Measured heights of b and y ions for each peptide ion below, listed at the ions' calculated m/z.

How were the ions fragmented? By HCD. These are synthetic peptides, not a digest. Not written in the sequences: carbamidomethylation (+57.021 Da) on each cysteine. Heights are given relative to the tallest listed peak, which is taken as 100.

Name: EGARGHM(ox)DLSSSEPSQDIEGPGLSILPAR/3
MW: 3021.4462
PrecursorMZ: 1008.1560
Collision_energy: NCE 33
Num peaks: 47
172.108 2 y3++
175.119 15 y1
187.071 1 b2
246.156 3 y2
343.209 60 y3
378.166 3 b7++
414.210 5 b4
435.680 21 b8++
456.293 25 y4
462.287 5 y9++
471.231 3 b5
490.798 2 y10++
492.222 13 b9++
535.738 13 b10++
569.377 12 y5
579.254 4 b11++
608.290 16 b6
622.770 6 b12++
656.409 37 y6
687.291 19 b13++
735.818 5 b14++
755.325 5 b7
769.493 7 y7
779.334 4 b15++
825.446 8 y16++
826.515 11 y8
843.363 2 b16++
870.352 15 b8
900.876 28 b17++
923.567 52 y9
957.418 4 b18++
977.000 2 y19++
980.589 100 y10
983.436 11 b9
1021.940 3 b19++
1050.450 3 b20++
1070.468 7 b10
1109.631 66 y11
1157.500 4 b11
1222.715 24 y12
1227.546 3 b24++
1244.532 6 b12
1337.742 23 y13
1373.575 41 b13
1465.801 6 y14
1552.833 7 y15
1649.886 19 y16

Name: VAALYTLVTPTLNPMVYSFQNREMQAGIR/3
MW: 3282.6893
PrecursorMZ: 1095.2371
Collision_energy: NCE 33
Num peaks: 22
171.113 41 b2
175.119 47 y1
242.150 89 b3
345.224 4 y3
355.234 38 b4
518.297 8 b5
619.345 15 b6
675.361 12 y6
732.429 8 b7
804.403 7 y7
960.504 8 y8
963.969 16 y16++
1020.991 7 y17++
1074.547 6 y9
1128.057 6 y19++
1176.583 100 y20++
1227.107 65 y21++
1240.654 11 b22++
1276.641 53 y22++
1333.183 16 y23++
1383.707 20 y24++
1465.239 12 y25++

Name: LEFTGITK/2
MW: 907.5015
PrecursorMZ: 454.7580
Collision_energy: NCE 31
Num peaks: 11
147.113 15 y1
243.134 47 b2
248.160 25 y2
333.695 2 y6++
361.245 4 y3
390.202 1 b3
418.266 18 y4
519.314 21 y5
548.271 4 b5
666.382 100 y6
795.425 40 y7

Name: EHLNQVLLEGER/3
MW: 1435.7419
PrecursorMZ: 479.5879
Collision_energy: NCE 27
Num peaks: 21
175.119 7 y1
247.622 1 b4++
267.109 4 b2
302.158 7 y5++
304.162 1 y2
311.651 17 b5++
358.701 2 y6++
361.183 45 y3
361.185 45 b6++
380.193 5 b3
417.727 4 b7++
474.269 1 b8++
490.226 57 y4
494.236 9 b4
603.310 100 y5
622.294 73 b5
716.394 71 y6
721.363 47 b6
815.462 3 y7
834.447 17 b7
947.531 2 b8

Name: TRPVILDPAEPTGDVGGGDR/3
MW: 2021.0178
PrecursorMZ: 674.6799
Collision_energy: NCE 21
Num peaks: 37
175.119 1 y1
258.156 3 b2
340.726 1 b6++
347.167 1 y3
398.240 4 b7++
404.189 2 y4
417.191 1 y9++
446.766 16 b8++
454.277 1 b4
461.210 11 y5
465.717 100 y10++
482.285 14 b9++
530.239 8 y11++
546.806 34 b10++
560.279 4 y6
567.361 5 b5
595.332 2 b11++
614.284 18 y13++
645.856 2 b12++
671.797 2 y14++
680.445 8 b6
728.339 1 y15++
731.880 3 b14++
732.327 7 y8
781.415 3 b15++
784.881 1 y16++
795.472 31 b7
809.925 1 b16++
833.375 5 y9
882.942 1 y18++
892.525 1 b8
930.428 57 y10
963.562 13 b9
1059.470 5 y11
1092.605 38 b10
1130.507 1 y12
1227.560 1 y13

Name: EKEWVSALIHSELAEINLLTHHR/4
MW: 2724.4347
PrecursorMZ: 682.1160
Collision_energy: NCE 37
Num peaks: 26
175.119 56 y1
225.122 19 y3++
258.145 8 b2
312.178 28 y2
332.188 16 y5++
387.187 24 b3
388.730 8 y6++
449.237 28 y3
550.284 100 y4
663.369 85 y5
672.335 11 b5
705.357 11 b12++
723.397 10 y12++
766.913 11 y13++
776.453 24 y6
780.425 12 y20+++
797.417 11 b14++
835.442 27 y14++
861.938 9 b15++
890.495 50 y7
975.502 10 b17++
1003.580 14 y8
1027.561 17 y18++
1077.095 9 y19++
1203.659 13 y10
1532.818 15 y13

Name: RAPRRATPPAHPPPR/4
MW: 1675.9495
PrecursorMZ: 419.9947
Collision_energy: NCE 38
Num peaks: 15
175.119 30 y1
185.116 6 y3++
233.642 46 y4++
272.172 21 y2
302.851 3 b8+++
335.202 18 b9+++
358.881 5 b10+++
369.224 76 y3
466.277 100 y4
481.299 6 b4
502.299 21 b9++
537.818 39 b10++
603.336 5 y5
606.347 5 b11++
674.373 3 y6

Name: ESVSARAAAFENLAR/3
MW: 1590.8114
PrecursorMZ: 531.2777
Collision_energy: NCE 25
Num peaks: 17
175.119 12 y1
217.082 8 b2
246.156 13 y2
359.240 10 y3
375.201 20 y6++
473.283 49 y4
481.756 7 y9++
559.807 12 y10++
595.325 26 y11++
602.326 51 y5
630.321 18 b6
638.841 100 y12++
688.376 52 y13++
731.892 19 y14++
749.394 34 y6
820.431 18 y7
843.432 10 b9

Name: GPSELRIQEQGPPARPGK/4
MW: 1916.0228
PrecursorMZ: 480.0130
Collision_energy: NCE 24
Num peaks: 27
147.113 5 y1
155.081 15 b2
242.114 3 b3
301.187 1 y3
361.719 12 y7++
371.156 2 b4
390.230 7 y8++
441.246 2 b8++
454.259 5 y9++
478.604 7 y13+++
505.767 3 b9++
516.299 24 y14+++
518.780 4 y10++
528.325 2 y5
559.313 16 y15+++
569.796 3 b10++
582.810 2 y11++
588.323 100 y16+++
598.307 10 b11++
625.378 16 y6
639.352 3 y12++
640.341 3 b6
722.431 7 y7
773.944 1 y14++
779.452 5 y8
857.455 1 b16++
907.511 2 y9

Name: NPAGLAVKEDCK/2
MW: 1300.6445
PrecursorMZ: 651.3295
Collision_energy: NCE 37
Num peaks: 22
147.113 15 y1
212.103 89 b2
283.140 28 b3
307.143 100 y2
340.162 32 b4
422.170 27 y3
453.246 10 b5
481.752 2 y8++
510.263 9 y9++
524.283 15 b6
545.782 14 y10++
551.213 42 y4
594.308 50 y11++
623.351 3 b7
679.308 61 y5
778.376 43 y6
849.413 85 y7
962.498 30 y8
995.516 11 b10
1019.519 100 y9
1090.556 42 y10
1187.609 3 y11